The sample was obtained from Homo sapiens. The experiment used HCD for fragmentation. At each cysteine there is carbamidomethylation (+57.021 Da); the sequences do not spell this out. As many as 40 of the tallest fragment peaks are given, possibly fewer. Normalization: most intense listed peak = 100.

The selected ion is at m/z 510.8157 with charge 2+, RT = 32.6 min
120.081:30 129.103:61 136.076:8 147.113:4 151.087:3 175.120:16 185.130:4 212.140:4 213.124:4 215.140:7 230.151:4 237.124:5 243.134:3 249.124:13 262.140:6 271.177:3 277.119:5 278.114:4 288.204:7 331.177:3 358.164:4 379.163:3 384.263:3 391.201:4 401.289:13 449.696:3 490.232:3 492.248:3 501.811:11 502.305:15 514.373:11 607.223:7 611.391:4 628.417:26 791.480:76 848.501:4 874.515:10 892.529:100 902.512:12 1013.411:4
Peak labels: 175.120 y1; 288.204 y2; 401.289 y3; 514.373 y4; 628.417 y5; 791.480 y6; 892.529 y7; 230.151 b2; 271.177 y2-NH3; 384.263 y3-NH3; 611.391 y5-NH3; 874.515 y7-H2O; 212.140 b2-H2O; 213.124 b2-NH3; 490.232 b4-NH3; 501.811 precursor-H2O^2; 502.305 precursor-NH3^2; 278.114 int. YN; 379.163 int. TYN; 391.201 int. YNI; 492.248 int. TYNI; 136.076 Y immonium
Suggested sequence: KTYNIILR
P(correct): 0.99
Modifications: none; Chemical formula: C47H81N13O12; Theoretical neutral mass: 1019.6128 Da; Matched intensity: 65%; Protein: cGMP-dependent protein kinase 1 (PRKG1, Q13976); Location: 565-572; Neutral mass: 1019.617 Da